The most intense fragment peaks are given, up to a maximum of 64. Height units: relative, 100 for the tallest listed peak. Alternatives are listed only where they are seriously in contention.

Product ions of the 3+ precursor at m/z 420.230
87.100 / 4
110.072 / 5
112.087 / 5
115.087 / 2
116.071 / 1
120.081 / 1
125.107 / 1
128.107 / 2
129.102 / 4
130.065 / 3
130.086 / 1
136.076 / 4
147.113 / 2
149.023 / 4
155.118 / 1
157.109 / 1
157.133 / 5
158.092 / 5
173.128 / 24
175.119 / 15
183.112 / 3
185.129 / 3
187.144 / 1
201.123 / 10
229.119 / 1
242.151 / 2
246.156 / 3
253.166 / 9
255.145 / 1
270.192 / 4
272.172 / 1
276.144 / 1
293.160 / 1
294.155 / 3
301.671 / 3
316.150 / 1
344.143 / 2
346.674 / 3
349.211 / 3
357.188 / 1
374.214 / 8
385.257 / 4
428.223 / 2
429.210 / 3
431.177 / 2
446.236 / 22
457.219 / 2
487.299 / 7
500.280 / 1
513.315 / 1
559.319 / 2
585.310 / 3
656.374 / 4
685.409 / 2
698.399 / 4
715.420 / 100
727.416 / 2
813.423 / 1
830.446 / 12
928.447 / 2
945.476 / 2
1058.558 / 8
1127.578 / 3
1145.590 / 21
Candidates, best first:
#1 ISLDDIRPSSR, 99%
PTMs: none
Molecular formula: C52H91N17O19
Theoretical neutral mass: 1257.6677 Da
Cleavages seen: 8 of 10
Neutral mass: 1257.668 Da
Residues the ladder does not order: P8-S10
Annotated peaks: 112.09 is imm(R-NH3), 157.11 is y1-H2O, 158.09 is y1-NH3, 173.13 is a2, 175.12 is y1, 183.11 is b2-H2O, 201.12 is b2, 229.12 is int. LD, 270.19 is int. IR, 293.16 is y5-NH3++, 301.67 is y5++, 316.15 is int. SLD, 344.14 is int. LDD, 349.21 is y6-H2O++, 428.22 is y4-H2O, 429.21 is y4-NH3, 431.18 is int. SLDD, 446.24 is y4, 585.31 is y5-NH3, 698.40 is y6-NH3, 715.42 is y6, 813.42 is y7-NH3, 830.45 is y7, 928.45 is y8-NH3, 945.48 is y8, 1058.56 is y9, 1127.58 is y10-H2O, 1145.59 is y10
Probably mixed in: GVHYVTLLQAR/3 at m/z 419.58, with 246.16 is y2, 294.16 is b3, 374.21 is y3, 457.22 is b4, 487.30 is y4

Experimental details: The sample was obtained from Priestia megaterium NBRC 15308 = ATCC 14581. Recorded for this sample: strain: NBRC 15308 (ATCC 14581). The peptides come from proteins digested with trypsin. Which instrument? Q Exactive.